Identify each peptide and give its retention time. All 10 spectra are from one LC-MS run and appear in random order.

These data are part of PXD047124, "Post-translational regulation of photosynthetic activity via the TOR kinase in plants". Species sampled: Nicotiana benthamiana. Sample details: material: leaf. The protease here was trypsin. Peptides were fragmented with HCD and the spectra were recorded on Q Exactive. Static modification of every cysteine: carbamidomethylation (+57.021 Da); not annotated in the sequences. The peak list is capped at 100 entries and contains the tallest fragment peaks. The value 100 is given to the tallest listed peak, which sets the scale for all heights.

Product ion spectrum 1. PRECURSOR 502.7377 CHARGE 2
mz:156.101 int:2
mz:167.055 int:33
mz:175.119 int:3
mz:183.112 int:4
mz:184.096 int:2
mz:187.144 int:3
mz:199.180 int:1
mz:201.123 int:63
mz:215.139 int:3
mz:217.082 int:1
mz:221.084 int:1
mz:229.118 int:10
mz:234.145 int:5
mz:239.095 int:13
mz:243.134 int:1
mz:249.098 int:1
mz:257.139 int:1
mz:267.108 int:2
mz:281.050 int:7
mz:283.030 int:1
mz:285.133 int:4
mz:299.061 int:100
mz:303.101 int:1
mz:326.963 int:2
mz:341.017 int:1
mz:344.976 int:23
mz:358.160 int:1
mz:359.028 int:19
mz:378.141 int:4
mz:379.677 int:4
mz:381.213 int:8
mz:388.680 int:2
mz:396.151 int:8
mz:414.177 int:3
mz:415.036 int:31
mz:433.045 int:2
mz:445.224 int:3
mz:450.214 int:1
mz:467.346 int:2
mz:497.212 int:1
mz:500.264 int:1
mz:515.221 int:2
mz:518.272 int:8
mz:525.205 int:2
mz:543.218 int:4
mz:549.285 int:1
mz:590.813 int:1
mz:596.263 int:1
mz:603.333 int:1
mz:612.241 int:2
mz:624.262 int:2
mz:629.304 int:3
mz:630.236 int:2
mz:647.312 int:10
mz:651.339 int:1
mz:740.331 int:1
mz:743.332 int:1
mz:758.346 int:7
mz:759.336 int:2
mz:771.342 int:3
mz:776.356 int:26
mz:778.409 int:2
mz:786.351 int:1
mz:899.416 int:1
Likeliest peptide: DLEEHFSK
Confidence: confident
Annotated peaks: a2 201.123, b2 229.118, y2 234.145, b3 358.160, internal-EEH-18 378.141, y6-18^2 379.677, y3 381.213, y6^2 388.680, internal-EEH 396.151, internal-EHF 414.177, y7^2 445.224, y4-18 500.264, y4 518.272, internal-EEHF 543.218, a5 596.263, b5 624.262, y5-18 629.304, y5 647.312, y6-18 758.346, y6-17 759.336, y6 776.356
Elution time: 15.7 minutes

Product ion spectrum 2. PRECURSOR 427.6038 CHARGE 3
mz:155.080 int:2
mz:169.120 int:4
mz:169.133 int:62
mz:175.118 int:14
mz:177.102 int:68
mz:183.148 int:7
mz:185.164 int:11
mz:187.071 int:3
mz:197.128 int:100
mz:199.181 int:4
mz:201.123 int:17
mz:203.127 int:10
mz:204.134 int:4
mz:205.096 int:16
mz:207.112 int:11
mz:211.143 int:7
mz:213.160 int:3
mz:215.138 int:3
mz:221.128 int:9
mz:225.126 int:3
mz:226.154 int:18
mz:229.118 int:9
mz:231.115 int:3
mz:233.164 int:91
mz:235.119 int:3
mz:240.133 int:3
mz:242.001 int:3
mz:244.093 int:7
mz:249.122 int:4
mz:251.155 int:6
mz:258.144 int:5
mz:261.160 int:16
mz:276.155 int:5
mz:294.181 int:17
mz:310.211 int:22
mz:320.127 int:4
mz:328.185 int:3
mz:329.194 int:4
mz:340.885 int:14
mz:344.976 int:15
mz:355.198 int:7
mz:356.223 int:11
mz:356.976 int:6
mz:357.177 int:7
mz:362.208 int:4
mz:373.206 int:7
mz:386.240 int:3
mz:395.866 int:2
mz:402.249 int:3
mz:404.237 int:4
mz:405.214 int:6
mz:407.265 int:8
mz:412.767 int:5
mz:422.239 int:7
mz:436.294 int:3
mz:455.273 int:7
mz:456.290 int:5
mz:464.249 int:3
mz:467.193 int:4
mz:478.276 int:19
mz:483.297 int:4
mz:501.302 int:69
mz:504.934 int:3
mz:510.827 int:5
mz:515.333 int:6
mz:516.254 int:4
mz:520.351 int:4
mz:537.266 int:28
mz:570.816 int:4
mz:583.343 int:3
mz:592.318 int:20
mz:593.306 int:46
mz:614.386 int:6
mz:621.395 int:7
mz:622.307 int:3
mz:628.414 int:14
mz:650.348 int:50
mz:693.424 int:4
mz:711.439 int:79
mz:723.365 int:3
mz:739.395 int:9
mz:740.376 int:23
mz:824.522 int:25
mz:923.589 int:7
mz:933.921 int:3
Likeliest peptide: LFPVIPLPKEK
Confidence: confident
Annotated peaks: a2 233.164, y4^2 251.155, y2-18 258.144, b2 261.160, y2 276.155, internal-PVI 310.211, y9^3 340.885, internal-PKE 355.198, y6^2 356.223, y3-18 386.240, internal-PVIP 407.265, y7^2 412.767, internal-PLPK 436.294, y4 501.302, y9^2 510.827, internal-PVIPL 520.351, y5 614.386, y6-18 693.424, y6 711.439, y7 824.522, y8 923.589
Elution time: 32.1 minutes

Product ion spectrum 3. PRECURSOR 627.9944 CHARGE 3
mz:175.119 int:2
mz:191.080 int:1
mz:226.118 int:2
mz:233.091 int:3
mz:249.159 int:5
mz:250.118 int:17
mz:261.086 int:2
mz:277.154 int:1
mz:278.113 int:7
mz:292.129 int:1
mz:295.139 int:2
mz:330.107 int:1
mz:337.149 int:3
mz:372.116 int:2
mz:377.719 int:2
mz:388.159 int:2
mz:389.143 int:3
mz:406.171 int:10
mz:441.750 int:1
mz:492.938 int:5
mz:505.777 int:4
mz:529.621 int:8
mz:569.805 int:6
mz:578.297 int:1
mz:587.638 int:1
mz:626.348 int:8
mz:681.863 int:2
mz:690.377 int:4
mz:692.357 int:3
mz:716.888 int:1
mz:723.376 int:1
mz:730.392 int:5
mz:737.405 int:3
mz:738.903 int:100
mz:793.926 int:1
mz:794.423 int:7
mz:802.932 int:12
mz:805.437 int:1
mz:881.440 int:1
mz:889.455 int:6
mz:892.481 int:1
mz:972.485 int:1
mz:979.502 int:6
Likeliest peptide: NYQPQLQQQPPRQTR
Confidence: confident
Annotated peaks: y1 175.119, internal-QP 226.118, a2 250.118, b2-17 261.086, b2 278.113, internal-YQ 292.129, y6^2 377.719, b3-18 388.159, b3-17 389.143, b3 406.171, y7^2 441.750, y12^3 492.938, y8^2 505.777, y9^2 569.805, y10^2 626.348, y11-17^2 681.863, y11^2 690.377, internal-PQLQQQ 723.376, y12-17^2 730.392, y6-17 737.405, y12^2 738.903, y13-18^2 793.926, y13-17^2 794.423, y13^2 802.932
Elution time: 15.6 minutes

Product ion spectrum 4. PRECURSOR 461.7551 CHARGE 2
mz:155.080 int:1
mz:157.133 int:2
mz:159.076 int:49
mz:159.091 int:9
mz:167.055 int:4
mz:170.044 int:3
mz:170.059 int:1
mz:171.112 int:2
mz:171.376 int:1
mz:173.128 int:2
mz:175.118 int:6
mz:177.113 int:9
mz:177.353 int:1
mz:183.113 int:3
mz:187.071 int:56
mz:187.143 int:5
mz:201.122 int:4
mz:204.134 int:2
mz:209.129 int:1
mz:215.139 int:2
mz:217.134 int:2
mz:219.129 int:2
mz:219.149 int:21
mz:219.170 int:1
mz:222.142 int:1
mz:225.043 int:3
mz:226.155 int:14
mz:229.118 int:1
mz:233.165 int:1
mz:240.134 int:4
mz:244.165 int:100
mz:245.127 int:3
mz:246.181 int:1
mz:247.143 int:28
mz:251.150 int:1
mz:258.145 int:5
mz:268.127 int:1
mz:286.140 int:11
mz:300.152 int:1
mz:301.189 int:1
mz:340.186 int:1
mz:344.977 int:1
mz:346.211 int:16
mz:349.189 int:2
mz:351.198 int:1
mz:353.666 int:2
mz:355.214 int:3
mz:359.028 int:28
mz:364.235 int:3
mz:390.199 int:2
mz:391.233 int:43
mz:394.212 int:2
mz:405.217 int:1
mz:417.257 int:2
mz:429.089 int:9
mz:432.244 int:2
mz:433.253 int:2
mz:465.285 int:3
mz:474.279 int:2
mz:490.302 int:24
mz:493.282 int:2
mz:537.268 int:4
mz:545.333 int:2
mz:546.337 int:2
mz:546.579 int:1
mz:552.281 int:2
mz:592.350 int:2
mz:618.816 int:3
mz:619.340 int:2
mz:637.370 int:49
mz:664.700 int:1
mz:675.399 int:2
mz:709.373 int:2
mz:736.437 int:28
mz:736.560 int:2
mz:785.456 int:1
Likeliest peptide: GEVFVFPK
Confidence: confident
Annotated peaks: a2 159.076, b2 187.071, internal-EV-28 201.122, internal-FP-28 217.134, internal-VF-28 219.149, y2-18 226.155, internal-EV 229.118, y2 244.165, internal-FP 245.127, internal-VF 247.143, a3 258.145, b3-18 268.127, b3 286.140, internal-VFV 346.211, y3 391.233, internal-FVF 394.212, y4 490.302, internal-VFVF 493.282, y5 637.370, y6 736.437
Elution time: 27.6 minutes

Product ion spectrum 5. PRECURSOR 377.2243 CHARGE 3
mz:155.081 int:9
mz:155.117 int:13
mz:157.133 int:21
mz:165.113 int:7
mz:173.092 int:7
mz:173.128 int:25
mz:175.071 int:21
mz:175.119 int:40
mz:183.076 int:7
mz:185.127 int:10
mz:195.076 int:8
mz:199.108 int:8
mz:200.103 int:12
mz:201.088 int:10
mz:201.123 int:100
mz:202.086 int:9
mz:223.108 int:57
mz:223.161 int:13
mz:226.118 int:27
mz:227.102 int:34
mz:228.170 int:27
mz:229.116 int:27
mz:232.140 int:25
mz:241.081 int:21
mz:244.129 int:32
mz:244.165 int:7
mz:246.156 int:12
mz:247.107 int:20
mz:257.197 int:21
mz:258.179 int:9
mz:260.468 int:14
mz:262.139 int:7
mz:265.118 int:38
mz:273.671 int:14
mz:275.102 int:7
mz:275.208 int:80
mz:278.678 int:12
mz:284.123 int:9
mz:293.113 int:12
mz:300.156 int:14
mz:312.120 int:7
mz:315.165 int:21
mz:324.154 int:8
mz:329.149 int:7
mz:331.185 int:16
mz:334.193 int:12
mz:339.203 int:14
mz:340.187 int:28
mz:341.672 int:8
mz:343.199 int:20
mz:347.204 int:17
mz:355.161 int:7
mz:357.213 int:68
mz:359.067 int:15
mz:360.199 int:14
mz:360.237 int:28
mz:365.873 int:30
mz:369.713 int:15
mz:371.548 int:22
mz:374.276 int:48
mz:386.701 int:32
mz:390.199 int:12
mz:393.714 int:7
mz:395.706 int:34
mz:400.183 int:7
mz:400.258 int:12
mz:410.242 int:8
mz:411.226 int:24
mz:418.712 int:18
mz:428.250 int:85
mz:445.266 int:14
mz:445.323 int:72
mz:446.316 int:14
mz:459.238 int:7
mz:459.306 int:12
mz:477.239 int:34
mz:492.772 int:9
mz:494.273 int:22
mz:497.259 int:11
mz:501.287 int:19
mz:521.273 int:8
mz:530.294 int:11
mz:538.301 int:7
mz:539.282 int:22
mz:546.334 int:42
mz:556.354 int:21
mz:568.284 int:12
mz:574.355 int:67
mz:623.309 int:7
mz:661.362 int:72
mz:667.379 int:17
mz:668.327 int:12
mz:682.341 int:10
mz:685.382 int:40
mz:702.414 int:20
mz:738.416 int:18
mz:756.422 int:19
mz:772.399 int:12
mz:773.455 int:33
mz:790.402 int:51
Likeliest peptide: KDIAQEAVKK
Confidence: confident
Annotated peaks: y4^2 223.161, b2-18 226.118, b2-17 227.102, b2 244.129, y2-18 257.197, y2-17 258.179, y2 275.208, y5-18^2 278.678, internal-DIA 300.156, b3-18 339.203, b3-17 340.187, y6-17^2 343.199, b3 357.213, precursor-17^3 371.548, y3 374.276, internal-AQEA 400.183, a4 400.258, b4-18 410.242, b4-17 411.226, b4 428.250, y9-17^2 492.772, y9^2 501.287, b5-18 538.301, b5-17 539.282, y5 574.355, b6-17 668.327, y6-17 685.382, y6 702.414, y7-17 756.422, y7 773.455
Elution time: 11.9 minutes

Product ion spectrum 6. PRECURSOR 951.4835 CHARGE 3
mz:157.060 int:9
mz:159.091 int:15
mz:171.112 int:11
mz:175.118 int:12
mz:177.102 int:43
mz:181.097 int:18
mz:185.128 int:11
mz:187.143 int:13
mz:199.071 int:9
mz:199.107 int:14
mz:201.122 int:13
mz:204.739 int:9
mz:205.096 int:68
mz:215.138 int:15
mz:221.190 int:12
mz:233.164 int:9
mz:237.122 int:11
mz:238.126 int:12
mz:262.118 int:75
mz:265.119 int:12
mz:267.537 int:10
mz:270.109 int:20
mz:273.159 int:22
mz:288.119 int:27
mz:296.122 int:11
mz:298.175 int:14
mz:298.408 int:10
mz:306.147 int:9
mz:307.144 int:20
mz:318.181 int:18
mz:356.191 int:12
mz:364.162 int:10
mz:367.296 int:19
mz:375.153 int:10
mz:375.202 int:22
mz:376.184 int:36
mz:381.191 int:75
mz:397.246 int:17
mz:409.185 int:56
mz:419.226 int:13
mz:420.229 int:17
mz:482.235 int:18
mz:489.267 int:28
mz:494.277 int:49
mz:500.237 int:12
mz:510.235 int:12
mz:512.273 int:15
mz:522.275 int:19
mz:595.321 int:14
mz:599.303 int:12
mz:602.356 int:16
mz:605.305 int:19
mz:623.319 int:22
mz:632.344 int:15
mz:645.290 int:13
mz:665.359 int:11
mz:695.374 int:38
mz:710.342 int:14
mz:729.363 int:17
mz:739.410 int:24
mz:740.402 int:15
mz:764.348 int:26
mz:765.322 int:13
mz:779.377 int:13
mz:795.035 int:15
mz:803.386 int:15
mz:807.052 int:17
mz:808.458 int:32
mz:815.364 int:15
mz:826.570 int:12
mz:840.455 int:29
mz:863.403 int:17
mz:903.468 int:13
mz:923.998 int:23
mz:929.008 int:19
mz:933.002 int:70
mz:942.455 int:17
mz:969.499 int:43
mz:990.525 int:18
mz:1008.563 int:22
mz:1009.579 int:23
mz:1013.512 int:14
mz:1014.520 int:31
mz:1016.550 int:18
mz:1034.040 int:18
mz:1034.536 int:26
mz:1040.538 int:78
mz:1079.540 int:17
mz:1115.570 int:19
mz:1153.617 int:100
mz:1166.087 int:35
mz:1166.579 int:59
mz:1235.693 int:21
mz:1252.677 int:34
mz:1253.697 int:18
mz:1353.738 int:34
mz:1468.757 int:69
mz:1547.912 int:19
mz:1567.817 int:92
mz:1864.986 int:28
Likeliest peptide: GFGFITYSDPTVVDTVIAETHIINDK
Confidence: confident
Annotated peaks: internal-PT-28 171.112, a2 177.102, internal-PT-18 181.097, internal-IA 185.128, internal-IT-28 187.143, internal-PT 199.107, internal-TV 201.122, b2 205.096, internal-IT 215.138, internal-TY-28 237.122, b3 262.118, internal-TY 265.119, internal-PTV 298.175, internal-GFI 318.181, y3 376.184, a4 381.191, internal-PTVV 397.246, b4 409.185, internal-GFIT 419.226, y4 489.267, a5 494.277, internal-PTVVD 512.273, b5 522.275, a6 595.321, y5 602.356, b6-18 605.305, b6 623.319, y6 739.410, y7 840.455, y17-18^2 923.998, y17^2 933.002, y8 969.499, y18^2 990.525, y19^2 1034.040, y19^2 13C 1034.536, y9 1040.538, y20^2 1115.570, y10 1153.617, y21^2 1166.087, y11 1252.677, y12 1353.738, y13 1468.757, y14 1567.817, y17 1864.986
Elution time: 50.9 minutes

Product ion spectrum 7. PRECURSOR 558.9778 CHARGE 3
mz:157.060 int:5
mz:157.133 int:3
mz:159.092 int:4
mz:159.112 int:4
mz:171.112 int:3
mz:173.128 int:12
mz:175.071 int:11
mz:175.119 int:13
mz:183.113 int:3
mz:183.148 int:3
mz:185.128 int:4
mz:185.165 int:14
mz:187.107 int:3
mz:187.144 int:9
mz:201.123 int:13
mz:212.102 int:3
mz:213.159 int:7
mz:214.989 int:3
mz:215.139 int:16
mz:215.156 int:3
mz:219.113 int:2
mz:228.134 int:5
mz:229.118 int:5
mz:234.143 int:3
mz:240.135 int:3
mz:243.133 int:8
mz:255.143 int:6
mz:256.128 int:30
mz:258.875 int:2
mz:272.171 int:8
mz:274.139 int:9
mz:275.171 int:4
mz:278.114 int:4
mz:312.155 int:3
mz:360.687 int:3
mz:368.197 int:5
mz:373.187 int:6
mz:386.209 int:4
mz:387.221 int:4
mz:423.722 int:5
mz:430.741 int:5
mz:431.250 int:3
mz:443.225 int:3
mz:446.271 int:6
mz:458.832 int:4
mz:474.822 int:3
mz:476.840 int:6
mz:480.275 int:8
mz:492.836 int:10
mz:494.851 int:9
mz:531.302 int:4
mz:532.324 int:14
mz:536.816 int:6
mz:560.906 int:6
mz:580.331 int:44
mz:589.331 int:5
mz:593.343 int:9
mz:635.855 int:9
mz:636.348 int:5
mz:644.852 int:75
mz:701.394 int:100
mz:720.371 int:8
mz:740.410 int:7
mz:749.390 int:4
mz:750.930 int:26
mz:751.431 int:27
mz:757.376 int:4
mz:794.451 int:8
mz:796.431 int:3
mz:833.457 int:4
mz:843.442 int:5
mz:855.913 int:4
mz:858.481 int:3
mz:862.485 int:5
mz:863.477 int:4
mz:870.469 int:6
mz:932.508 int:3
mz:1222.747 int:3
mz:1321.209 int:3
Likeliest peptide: SSVLESIVGRDFLPR
Confidence: confident
Annotated peaks: b2-18 157.060, internal-SV-28 159.112, internal-SI-28 173.128, b2 175.071, y1 175.119, internal-SI-18 183.113, internal-VL-28 185.165, internal-SV 187.107, internal-SI 201.123, internal-VL 213.159, internal-LE-28 215.139, internal-LE 243.133, y2-17 255.143, b3-18 256.128, y2 272.171, b3 274.139, b4 387.221, y7^2 430.741, y8^2 480.275, y4 532.324, y9^2 536.816, y10^2 580.331, y11^2 644.852, y12^2 701.394, y13^2 750.930, y13^2 13C 751.431, y14^2 794.451, y7-17 843.442
Elution time: 41.2 minutes

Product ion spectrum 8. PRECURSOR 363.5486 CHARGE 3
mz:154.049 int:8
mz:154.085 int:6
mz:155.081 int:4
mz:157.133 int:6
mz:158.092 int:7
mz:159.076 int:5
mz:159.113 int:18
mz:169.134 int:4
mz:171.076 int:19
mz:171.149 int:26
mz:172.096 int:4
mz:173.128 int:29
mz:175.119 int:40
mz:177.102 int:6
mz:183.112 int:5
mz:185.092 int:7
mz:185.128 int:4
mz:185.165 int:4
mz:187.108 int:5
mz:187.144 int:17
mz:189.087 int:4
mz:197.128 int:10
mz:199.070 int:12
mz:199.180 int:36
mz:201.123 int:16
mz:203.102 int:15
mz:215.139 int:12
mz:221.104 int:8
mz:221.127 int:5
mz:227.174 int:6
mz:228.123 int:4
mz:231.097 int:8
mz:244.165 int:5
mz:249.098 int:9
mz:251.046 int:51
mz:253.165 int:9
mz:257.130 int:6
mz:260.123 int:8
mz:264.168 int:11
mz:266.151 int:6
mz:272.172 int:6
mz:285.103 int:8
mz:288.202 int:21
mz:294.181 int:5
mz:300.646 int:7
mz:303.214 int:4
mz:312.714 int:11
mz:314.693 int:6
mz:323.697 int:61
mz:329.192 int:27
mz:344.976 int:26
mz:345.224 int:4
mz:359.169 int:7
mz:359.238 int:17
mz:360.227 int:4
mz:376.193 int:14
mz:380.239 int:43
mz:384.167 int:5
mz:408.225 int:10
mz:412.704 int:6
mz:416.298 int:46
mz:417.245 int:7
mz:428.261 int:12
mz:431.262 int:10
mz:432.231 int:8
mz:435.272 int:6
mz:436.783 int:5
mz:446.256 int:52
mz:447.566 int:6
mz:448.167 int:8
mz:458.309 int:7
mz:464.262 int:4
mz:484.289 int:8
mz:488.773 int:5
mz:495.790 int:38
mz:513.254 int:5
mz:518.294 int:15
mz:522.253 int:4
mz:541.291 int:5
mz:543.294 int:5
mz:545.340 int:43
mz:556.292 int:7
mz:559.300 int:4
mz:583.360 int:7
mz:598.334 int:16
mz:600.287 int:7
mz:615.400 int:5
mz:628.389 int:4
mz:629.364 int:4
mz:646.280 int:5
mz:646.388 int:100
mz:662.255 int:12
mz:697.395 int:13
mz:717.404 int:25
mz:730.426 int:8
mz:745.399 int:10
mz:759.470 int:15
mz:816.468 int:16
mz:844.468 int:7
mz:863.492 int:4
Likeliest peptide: ESLITELRK
Confidence: confident
Annotated peaks: a2 189.087, b2-18 199.070, y4-18^2 264.168, y2 303.214, y5-18^2 314.693, y5^2 323.697, y6^2 380.239, y3 416.298, y7^2 436.783, y4 545.340, y5-17 629.364, y5 646.388, y6 759.470
Elution time: 21.3 minutes

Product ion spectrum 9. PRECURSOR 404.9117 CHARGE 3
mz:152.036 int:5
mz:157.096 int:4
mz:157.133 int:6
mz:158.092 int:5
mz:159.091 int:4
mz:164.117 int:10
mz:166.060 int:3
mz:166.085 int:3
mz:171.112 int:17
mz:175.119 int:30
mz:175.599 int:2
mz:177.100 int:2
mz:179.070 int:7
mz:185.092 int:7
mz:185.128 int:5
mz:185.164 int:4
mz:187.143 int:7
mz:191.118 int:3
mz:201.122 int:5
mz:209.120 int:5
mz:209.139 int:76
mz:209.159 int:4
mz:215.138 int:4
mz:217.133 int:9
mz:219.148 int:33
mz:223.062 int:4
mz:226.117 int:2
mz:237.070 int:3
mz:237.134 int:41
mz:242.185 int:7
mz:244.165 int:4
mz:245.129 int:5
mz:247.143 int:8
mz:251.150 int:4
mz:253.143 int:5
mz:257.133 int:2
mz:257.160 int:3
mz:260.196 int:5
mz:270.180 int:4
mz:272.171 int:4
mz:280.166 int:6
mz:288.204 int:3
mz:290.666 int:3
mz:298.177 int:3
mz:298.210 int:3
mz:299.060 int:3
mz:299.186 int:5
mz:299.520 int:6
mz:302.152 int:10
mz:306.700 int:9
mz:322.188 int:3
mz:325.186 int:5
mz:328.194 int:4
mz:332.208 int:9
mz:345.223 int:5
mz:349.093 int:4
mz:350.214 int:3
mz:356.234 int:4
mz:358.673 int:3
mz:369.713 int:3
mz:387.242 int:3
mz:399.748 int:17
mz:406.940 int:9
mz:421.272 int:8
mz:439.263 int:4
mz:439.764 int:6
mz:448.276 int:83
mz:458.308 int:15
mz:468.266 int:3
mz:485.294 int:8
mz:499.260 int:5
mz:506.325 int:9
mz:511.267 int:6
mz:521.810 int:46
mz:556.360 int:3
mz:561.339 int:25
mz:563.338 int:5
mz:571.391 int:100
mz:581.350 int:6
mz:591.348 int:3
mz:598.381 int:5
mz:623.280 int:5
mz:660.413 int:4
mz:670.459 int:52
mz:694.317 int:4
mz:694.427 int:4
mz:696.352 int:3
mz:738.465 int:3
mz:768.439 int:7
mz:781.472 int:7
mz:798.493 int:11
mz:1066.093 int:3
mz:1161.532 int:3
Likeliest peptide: AVFPSIVARPR
Confidence: confident
Annotated peaks: y1-17 158.092, b2 171.112, y1 175.119, y2 272.171, internal-PSI-18 280.166, internal-PSI 298.177, y8^3 299.186, y8^3 13C 299.520, y6^2 356.234, y7^2 399.748, y8-17^2 439.764, y8^2 448.276, y9^2 521.810, y5-17 581.350, y5 598.381, y6-17 694.427, y7-17 781.472, y7 798.493
Likely co-fragmented peptide: HVLLAVR, charge 2, m/z 404.26; its peaks: b2 237.134, y3 345.223, y4 458.308, y5 571.391, y6 670.459
Elution time: 28.9 minutes

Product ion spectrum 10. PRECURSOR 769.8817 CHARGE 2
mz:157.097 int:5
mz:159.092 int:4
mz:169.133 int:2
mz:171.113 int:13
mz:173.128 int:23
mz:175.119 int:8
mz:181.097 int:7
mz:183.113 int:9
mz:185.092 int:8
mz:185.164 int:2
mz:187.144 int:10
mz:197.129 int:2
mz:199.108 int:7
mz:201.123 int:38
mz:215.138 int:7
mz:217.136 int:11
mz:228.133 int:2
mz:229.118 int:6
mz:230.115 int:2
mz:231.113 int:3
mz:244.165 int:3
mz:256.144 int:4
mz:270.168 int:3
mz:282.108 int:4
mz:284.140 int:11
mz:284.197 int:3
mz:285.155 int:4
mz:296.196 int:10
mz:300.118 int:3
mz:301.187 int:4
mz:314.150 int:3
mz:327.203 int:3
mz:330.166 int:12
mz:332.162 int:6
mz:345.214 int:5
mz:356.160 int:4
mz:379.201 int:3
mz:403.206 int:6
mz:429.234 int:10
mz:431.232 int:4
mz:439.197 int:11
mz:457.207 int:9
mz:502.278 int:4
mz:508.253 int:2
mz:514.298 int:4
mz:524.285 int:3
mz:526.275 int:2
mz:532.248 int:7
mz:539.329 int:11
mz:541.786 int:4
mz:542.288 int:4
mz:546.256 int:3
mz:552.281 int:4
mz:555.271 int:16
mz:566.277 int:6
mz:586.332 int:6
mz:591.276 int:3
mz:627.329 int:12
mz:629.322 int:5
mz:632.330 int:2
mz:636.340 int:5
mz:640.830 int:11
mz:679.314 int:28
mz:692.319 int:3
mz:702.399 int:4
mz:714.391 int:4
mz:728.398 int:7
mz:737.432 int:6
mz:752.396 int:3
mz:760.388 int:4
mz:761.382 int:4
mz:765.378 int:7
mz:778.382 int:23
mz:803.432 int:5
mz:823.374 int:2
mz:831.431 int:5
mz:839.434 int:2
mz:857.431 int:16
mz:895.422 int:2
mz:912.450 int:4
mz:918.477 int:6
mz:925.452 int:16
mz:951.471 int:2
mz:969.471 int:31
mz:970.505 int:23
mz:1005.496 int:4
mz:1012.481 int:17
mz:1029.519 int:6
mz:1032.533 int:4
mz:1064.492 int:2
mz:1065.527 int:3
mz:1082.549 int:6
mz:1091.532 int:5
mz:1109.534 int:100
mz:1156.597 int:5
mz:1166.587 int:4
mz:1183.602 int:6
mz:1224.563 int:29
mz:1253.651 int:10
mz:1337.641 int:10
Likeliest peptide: [Gln->pyro-Glu]-QFPTIGFEKETMK
Confidence: confident
Annotated peaks: a2 231.113, b3 356.160, y3 379.201, b4-18 439.197, b4 457.207, y9^2 541.786, y9^2 13C 542.288, b5-18 552.281, y5 636.340, y11^2 640.830, y6 765.378, y7-17 895.422, y7 912.450, y8-18 951.471, y8 969.471, y9-17 1065.527, y9 1082.549, y10-17 1166.587, y10 1183.602
Likely co-fragmented peptide: GLNPWIEVDGGVGPK, charge 2, m/z 769.40; its peaks: b2 171.113, y2 244.165, b3 285.155, y3 301.187, y6 514.298, y7 629.322, y8 728.398, y9 857.431, y11 1156.597, y12 1253.651
Elution time: 35.7 minutes